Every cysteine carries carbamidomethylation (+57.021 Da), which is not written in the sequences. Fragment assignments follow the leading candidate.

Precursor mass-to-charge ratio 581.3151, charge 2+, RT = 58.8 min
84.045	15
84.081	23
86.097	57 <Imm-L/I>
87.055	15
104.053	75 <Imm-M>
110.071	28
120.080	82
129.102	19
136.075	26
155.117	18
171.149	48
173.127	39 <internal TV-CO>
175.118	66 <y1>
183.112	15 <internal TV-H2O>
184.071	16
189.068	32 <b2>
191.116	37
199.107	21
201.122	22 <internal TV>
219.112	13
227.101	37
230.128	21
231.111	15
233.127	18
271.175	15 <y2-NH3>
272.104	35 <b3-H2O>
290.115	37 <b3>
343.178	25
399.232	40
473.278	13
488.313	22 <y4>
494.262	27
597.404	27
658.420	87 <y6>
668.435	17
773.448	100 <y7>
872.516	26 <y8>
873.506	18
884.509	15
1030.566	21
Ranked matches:
1. MGTVDGLTVLR (firm)
Modified residues: none
Monoisotopic mass: 1160.6223 Da
Bond coverage: 6 of 10
Protein's organism: Nitrospira moscoviensis
Precursor neutral mass: 1160.616 Da

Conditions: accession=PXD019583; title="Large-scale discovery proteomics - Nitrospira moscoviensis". Source organism: Nitrospira moscoviensis. Sample conditions: run type: fraction series; strain: M-1; genome: NZ_CP011801.1; material: cells; medium: NOB mineral salts medium with nitrite; setting: membrane bioreactor, steady state; extract: soluble protein fraction, high pH reversed-phase fractionated; fraction: high pH fraction 5. The proteins had been digested by trypsin. Instrument: Q Exactive.